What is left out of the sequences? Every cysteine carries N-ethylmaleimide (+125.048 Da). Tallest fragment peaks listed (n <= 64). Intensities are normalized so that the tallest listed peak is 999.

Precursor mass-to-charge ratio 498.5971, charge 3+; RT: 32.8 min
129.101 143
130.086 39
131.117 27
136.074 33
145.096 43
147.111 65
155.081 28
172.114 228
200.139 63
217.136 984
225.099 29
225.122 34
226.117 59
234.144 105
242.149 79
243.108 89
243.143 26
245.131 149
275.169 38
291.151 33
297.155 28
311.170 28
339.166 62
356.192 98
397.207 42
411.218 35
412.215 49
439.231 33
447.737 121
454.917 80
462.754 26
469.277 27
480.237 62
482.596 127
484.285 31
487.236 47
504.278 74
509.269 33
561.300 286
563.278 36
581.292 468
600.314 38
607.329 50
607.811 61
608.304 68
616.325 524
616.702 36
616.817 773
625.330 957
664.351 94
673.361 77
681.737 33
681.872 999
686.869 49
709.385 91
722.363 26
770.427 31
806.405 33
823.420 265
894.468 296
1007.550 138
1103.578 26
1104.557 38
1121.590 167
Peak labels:
mz,ion
147.111,y1+
234.144,y2+
397.207,y3+
581.292,y5+
291.151,y5++
709.385,y6+
823.420,y7+
412.215,y7++
894.468,y8+
447.737,y8++
1007.550,y9+
504.278,y9++
1121.590,y10+
561.300,y10++
625.330,y11++
681.872,y12++
454.917,y12+++
245.131,b2+
487.236,b4+
600.314,b5+
129.101,y1-H2O+
130.086,y1-NH3+
563.278,y5-H2O+
806.405,y7-NH3+
1103.578,y10-H2O+
1104.557,y10-NH3+
616.325,y11-H2O++
616.817,y11-NH3++
673.361,y12-NH3++
217.136,a2+
242.149,internal LQ
243.108,internal QN
243.143,internal NK
356.192,internal LQN
469.277,internal LQNL
136.074,immonium Y
Possible peptides:
1) MLQNLANKPSYSK: 0.99
PTMs: none; Calculated monoisotopic mass: 1492.7708 Da; Mass error: -0.9 ppm; Cleavages seen: 11 of 12; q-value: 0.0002; Stretches of unproven order: P9-S10

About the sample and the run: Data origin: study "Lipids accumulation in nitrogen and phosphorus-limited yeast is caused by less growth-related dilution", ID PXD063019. The study's record names Yarrowia lipolytica and Rhodotorula toruloides. The sample: strain: IFO0880; material: cells; method: label-free data-dependent acquisition, Orbitrap Fusion Lumos. The proteins were cleaved with trypsin. MS/MS fragmentation: HCD.